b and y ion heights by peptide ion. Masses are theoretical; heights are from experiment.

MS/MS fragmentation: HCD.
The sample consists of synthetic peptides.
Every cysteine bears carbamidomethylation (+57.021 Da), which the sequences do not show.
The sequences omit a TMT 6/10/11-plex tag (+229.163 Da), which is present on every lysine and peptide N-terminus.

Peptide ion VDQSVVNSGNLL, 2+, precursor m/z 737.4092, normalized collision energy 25
- 857.493; 999 <b(6)>
- 758.425; 888 <b(5)>
- 971.536; 444 <b(7)>
- 1229.632; 296 <b(10)>
- 245.186; 222 <y(2)>
- 659.356; 148 <b(4)>
- 1058.568; 148 <b(8)>
- 617.325; 111 <y(6)>
- 1115.589; 111 <b(9)>
- 444.266; 74 <b(2)>
- 572.324; 74 <b(3)>
- 359.229; 37 <y(3)>
- 503.282; 37 <y(5)>

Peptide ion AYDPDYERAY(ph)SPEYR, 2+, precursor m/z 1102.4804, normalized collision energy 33
- 579.298; 999 <b(3)>
- 813.335; 529 <y(12)^2>
- 338.182; 240 <y(2)>
- 1625.663; 210 <y(12)>
- 791.377; 170 <b(5)>
- 175.119; 90 <y(1)>
- 1413.583; 80 <y(10)>
- 301.207; 70 <b(1)>
- 707.295; 70 <y(10)^2>
- 464.271; 60 <b(2)>
- 564.278; 50 <y(4)>
- 965.376; 30 <y(7)>
- 1015.425; 30 <b(14)^2>
- 1121.478; 30 <y(8)>
- 1866.778; 30 <b(13)>
- 651.310; 20 <y(5)>
- 894.339; 20 <y(6)>
- 954.441; 20 <b(6)>
- 1083.483; 20 <b(7)>

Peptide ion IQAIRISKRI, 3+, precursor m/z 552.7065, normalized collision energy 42
- 542.350; 999 <b(3)>
- 501.343; 795 <y(6)^2>
- 471.313; 749 <b(2)>
- 343.254; 659 <b(1)>
- 655.434; 545 <b(4)>
- 657.433; 522 <y(9)^2>
- 406.271; 500 <b(5)^2>
- 732.493; 454 <y(4)>
- 845.577; 227 <y(5)>
- 423.292; 159 <y(5)^2>
- 593.403; 159 <y(8)^2>
- 366.750; 136 <y(4)^2>
- 288.203; 91 <y(2)>
- 132.102; 68 <y(1)>
- 506.329; 68 <b(7)^2>
- 645.461; 68 <y(3)>
- 811.535; 68 <b(5)>

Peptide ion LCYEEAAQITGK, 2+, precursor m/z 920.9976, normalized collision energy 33
- 534.345; 999 <y(3)>
- 343.254; 869 <b(1)>
- 433.297; 749 <y(2)>
- 924.433; 559 <b(5)>
- 503.285; 500 <b(2)>
- 647.429; 470 <y(4)>
- 917.562; 430 <y(7)>
- 795.391; 420 <b(4)>
- 846.525; 400 <y(6)>
- 1194.566; 390 <b(8)>
- 376.276; 380 <y(1)>
- 995.471; 380 <b(6)>
- 1066.508; 320 <b(7)>
- 775.488; 310 <y(5)>
- 1046.604; 230 <y(8)>
- 666.348; 210 <b(3)>
- 1307.650; 200 <b(9)>
- 1498.741; 170 <y(11)>
- 1175.647; 160 <y(9)>
- 1338.710; 100 <y(10)>
- 1408.698; 70 <b(10)>
- 1465.719; 30 <b(11)>

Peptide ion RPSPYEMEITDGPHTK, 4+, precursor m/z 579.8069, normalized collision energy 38
- 610.303; 999 <b(8)^2>
- 477.323; 919 <y(2)>
- 774.882; 589 <b(11)^2>
- 384.732; 539 <y(5)^2>
- 376.276; 420 <y(1)>
- 480.261; 360 <b(6)^2>
- 307.695; 330 <y(3)^2>
- 803.393; 280 <b(12)^2>
- 666.845; 270 <b(9)^2>
- 614.382; 260 <y(3)>
- 545.781; 210 <b(7)^2>
- 356.221; 120 <y(4)^2>
- 717.368; 100 <b(10)^2>
- 492.769; 90 <y(7)^2>
- 1219.598; 90 <b(8)>
- 386.271; 70 <b(1)>
- 415.740; 70 <b(5)^2>
- 768.457; 70 <y(5)>
- 285.682; 60 <b(3)^2>
- 549.311; 60 <y(8)^2>
- 959.515; 60 <b(6)>
- 442.245; 50 <y(6)^2>
- 679.353; 50 <y(10)^2>
- 711.435; 50 <y(4)>
- 613.833; 40 <y(9)^2>
- 613.968; 30 <b(14)^3>
- 647.651; 30 <b(15)^3>
- 830.472; 30 <b(5)>
- 883.484; 30 <y(6)>
- 984.531; 30 <y(7)>
- 193.639; 20 <b(1)^2>
- 570.356; 20 <b(3)>
- 743.874; 20 <y(11)^2>
- 1090.555; 20 <b(7)>
- 242.166; 10 <b(2)^2>
- 334.208; 10 <b(4)^2>
- 851.919; 10 <b(13)^2>

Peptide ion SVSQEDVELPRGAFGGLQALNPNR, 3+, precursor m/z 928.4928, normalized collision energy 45
- 875.431; 999 <b(6)>
- 317.202; 589 <b(1)>
- 175.119; 460 <y(1)>
- 416.271; 350 <b(2)>
- 386.215; 320 <y(3)>
- 1103.542; 290 <b(8)>
- 1314.691; 290 <y(13)>
- 503.303; 280 <b(3)>
- 631.361; 250 <b(4)>
- 974.499; 190 <b(7)>
- 760.404; 180 <b(5)>
- 1039.564; 170 <y(10)>
- 929.978; 160 <b(16)^2>
- 1186.633; 150 <y(11)>
- 613.342; 140 <y(5)>
- 684.379; 140 <y(6)>
- 500.258; 120 <y(4)>
- 840.968; 120 <y(16)^2>
- 955.024; 120 <y(18)^2>
- 1216.626; 110 <b(9)>
- 784.426; 90 <y(15)^2>
- 1050.550; 80 <b(18)^2>
- 812.437; 60 <y(7)>
- 986.521; 60 <b(17)^2>
- 1257.670; 60 <y(12)>
- 982.543; 50 <y(9)>
- 735.900; 40 <y(14)^2>
- 1012.537; 40 <y(19)^2>
- 1313.679; 40 <b(10)>
- 307.174; 20 <y(5)^2>